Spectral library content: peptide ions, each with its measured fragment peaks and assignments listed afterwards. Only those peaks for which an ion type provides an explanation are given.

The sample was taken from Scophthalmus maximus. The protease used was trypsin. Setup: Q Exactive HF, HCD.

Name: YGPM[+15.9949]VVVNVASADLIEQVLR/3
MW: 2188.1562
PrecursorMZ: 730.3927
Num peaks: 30
159.077 12 AS internal
175.119 40 y1
186.123 8 VN-CO internal
214.119 23 VN internal
274.104 18 SAD internal
288.203 24 y2
345.140 18 ASAD internal
387.273 14 y3
500.254 7 b5-CH4SO
515.331 32 y4
564.250 16 b5
599.320 8 b6-CH4SO
635.322 7 a6
644.373 95 y5
663.317 56 b6
757.457 100 y6
762.385 42 b7
859.404 34 b8-NH3
870.540 42 y7
876.428 78 b8
958.472 9 b9-NH3
975.499 29 b9
985.568 70 y8
1046.531 13 b10
1056.604 29 y9
1115.547 6 b11-H2O
1125.619 8 y10-H2O
1143.638 92 y10
1214.674 38 y11
1319.629 20 b13
Probability: 99%

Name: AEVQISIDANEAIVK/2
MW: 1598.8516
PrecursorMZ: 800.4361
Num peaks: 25
129.102 15 y1-H2O
130.086 7 y1-NH3
147.113 12 y1
173.092 9 a2
173.128 5 IS-CO internal
201.087 45 b2
201.125 7 IS internal
214.156 6 QI-CO internal
228.135 39 VQ internal
242.151 7 QI internal
246.182 8 y2
300.156 18 b3
428.214 28 b4
513.304 6 a5
541.304 13 b5
628.329 6 b6
641.855 13 y12-H2O^2
673.394 5 y6
744.425 14 y7
859.453 40 y8
972.533 25 y9
1059.569 100 y10
1172.657 48 y11
1283.684 7 y12-NH3
1300.709 11 y12
Probability: 99%